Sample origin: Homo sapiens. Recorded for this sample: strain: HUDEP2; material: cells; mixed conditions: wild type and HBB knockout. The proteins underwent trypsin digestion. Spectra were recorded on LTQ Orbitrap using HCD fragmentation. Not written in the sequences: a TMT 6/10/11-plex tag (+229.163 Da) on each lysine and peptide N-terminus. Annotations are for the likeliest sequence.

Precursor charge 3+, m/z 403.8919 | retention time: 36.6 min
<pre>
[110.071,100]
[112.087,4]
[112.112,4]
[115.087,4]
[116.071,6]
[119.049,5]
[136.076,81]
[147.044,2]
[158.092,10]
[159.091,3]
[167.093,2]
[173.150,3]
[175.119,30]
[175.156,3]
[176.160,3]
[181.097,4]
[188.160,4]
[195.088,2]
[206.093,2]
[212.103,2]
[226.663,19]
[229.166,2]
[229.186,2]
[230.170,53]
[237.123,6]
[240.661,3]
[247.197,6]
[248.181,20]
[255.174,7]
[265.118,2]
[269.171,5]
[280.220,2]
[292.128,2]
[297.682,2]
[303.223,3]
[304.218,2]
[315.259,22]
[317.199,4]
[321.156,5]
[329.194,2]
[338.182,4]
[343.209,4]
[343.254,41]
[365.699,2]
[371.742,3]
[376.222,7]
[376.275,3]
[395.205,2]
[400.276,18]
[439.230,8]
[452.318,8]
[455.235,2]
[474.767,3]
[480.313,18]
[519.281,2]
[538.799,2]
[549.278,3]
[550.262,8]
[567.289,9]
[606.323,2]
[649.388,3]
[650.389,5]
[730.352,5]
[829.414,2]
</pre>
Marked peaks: 175.119 -> y1 +R | 338.182 -> y2 +Y | 439.230 -> y3 +T | 567.289 -> y4 +Q | 730.352 -> y5 +Y | 343.254 -> b1 +L | 480.313 -> b2 +H | 240.661 -> b2^2 | 158.092 -> y1-NH3 | 321.156 -> y2-NH3 | 549.278 -> y4-H2O | 550.262 -> y4-NH3 | 315.259 -> a1 | 452.318 -> a2 | 237.123 -> int. TY-CO | 265.118 -> int. TY | 292.128 -> int. YQ | 110.071 -> Imm-H | 112.087 -> Imm-R-NH3 | 136.076 -> Imm-Y | 230.170 -> whole tag
Potential peptides:
1. LHYQTYR, 99%
Formula: C53[13C]4H85N14[15N]O14 | Calculated monoisotopic mass: 1208.6505 Da | Precursor error: +2.8 ppm | Backbone bonds with an ion: 6 of 6 | Species: Homo sapiens | Measured neutral mass: 1208.654 Da | Residues whose order the peaks leave open: none